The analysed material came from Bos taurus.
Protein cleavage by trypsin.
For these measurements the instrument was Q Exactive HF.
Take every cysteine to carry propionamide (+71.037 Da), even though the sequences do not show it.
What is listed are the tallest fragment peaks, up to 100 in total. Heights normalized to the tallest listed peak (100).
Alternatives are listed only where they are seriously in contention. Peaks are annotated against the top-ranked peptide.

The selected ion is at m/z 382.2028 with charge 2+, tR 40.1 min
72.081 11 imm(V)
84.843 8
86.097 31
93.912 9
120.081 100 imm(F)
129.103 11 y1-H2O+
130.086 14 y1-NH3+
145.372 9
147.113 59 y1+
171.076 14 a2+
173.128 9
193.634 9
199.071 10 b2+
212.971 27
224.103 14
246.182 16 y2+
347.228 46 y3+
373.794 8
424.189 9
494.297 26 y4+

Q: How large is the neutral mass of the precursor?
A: 762.391 Da, where the mass equals 2 times (m/z − 1.00728).

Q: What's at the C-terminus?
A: That is lysine (K).

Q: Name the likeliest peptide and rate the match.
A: [Gln->pyro-Glu]-QSAFTVK [confident, 99%]

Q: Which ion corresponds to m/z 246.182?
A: The signal at m/z 246.182 is annotated y2+: the last 2 residues (VK), charge 1+.

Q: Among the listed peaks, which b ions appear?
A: b2.